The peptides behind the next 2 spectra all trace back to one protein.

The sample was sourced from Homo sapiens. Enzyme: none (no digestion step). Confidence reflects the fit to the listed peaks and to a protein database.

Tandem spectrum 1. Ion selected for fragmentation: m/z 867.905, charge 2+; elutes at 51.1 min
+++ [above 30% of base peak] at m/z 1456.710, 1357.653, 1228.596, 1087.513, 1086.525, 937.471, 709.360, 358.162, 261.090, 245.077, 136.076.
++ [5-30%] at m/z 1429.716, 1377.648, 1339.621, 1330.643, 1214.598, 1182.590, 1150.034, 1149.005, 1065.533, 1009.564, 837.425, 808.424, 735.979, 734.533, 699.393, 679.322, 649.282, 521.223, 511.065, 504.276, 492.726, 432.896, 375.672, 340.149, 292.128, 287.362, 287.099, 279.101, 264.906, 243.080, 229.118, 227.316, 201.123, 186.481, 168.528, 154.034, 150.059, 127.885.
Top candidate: EDIYQPRAPSAEVEM
Estimated probability: 99%
Assigned peaks:
- y10+, 1086.525
- b12+, 1357.653
- y2-H2O+, 261.090
- b2+, 245.077
- b3+, 358.162
- b13+, 1456.710
- b11+, 1228.596
- immonium Y, 136.076
- y11+, 1214.598
- DI internal, 229.118
- y12+, 1377.648
- YQ internal, 292.128
- b3-H2O+, 340.149
- b12++, 679.322
- b12-H2O+, 1339.621
- b5+, 649.282
- y2+, 279.101
- b4+, 521.223
- y1+, 150.059
- DI-CO internal, 201.123

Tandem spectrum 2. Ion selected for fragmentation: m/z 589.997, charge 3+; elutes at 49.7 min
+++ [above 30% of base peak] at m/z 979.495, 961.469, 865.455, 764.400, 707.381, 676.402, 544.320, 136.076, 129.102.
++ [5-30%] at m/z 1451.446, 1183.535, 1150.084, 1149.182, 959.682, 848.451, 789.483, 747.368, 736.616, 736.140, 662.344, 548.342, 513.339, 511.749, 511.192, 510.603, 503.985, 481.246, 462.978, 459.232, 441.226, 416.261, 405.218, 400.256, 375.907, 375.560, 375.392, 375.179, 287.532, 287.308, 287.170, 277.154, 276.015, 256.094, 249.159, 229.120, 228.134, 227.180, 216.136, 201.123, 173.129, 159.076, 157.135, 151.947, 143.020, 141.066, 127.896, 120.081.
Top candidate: SKAILYLNTGYQRQL
Estimated probability: 99%
Assigned peaks:
- y6+, 764.400
- immonium Y, 136.076
- y8+, 979.495
- y4+, 544.320
- y8-H2O+, 961.469
- b6+, 676.402
- y5+, 707.381
- y7+, 865.455
- LY-CO internal, 249.159
- b5+, 513.339
- y3+, 416.261
- b7+, 789.483
- y6-NH3+, 747.368
- LY internal, 277.154
- b3+, 287.170
- y8-H2O++, 481.246
- b2+, 216.136
- TG-H2O internal, 141.066
- b4+, 400.256
- TG internal, 159.076
- LN internal, 228.134

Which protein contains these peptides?
Alpha-2-macroglobulin (A2M, Q7SIH1, Bos taurus).